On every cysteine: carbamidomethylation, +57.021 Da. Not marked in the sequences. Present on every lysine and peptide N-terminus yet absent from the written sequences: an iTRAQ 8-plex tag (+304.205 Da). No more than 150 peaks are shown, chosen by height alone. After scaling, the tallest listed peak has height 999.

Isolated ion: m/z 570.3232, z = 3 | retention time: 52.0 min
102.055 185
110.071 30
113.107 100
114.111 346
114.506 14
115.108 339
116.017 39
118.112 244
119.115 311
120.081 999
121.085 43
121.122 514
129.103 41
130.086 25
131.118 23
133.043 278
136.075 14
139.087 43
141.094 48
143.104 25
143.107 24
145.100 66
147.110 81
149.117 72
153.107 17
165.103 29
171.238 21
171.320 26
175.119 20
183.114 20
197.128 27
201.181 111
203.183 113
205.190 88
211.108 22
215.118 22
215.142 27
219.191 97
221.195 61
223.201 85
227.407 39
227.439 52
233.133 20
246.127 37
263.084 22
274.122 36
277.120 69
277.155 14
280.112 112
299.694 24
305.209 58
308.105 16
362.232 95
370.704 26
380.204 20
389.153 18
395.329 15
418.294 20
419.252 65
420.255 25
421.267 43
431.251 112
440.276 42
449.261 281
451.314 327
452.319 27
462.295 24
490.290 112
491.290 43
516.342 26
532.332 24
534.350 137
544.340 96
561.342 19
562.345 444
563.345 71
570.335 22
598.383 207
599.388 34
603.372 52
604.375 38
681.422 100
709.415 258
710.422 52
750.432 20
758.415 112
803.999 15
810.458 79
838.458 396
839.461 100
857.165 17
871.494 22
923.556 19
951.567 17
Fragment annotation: 451.314 [y1], 598.383 [y2], 299.694 [y2^2], 758.415 [y3], 871.494 [y4], 362.232 [b1], 449.261 [b2], 562.345 [b3], 709.415 [b4], 838.458 [b5], 431.251 [b2-H2O], 544.340 [b3-H2O], 421.267 [a2], 534.350 [a3], 681.422 [a4], 810.458 [a5], 246.127 [int(IC-CO)], 274.122 [int(IC)], 308.105 [int(CF)], 102.055 [imm E], 133.043 [imm C(cam)], 305.209 [whole tag], 113.107 [tag reporter], 114.111 [tag reporter], 115.108 [tag reporter], 118.112 [tag reporter], 119.115 [tag reporter], 121.122 [tag reporter], 452.319 [y1+i], 563.345 [b3+i], 599.388 [y2+i], 710.422 [b4+i], 839.461 [b5+i]
Top candidate: GSLFEICFK, 99%
Modifications: only the fixed ones
Molecular formula: C65[13C]14H125N17[15N]2O20S
Monoisotopic mass: 1707.9479 Da
Intensity explained: 62%
Cleavages seen: 8 of 8
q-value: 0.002
Protein match: Galectin (LOC102187672, A0A452F5B9)
Position in protein: 109-117
Measured neutral mass: 1707.948 Da
Order taken from the database: none

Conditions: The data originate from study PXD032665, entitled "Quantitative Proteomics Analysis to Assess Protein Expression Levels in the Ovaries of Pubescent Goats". The sample was obtained from Capra hircus. Sample details: strain: Anhui white goat; material: ovary; itraq mix: prepubertal and pubertal ovaries. The enzyme used for digestion was trypsin. Source instrument: Q Exactive HF.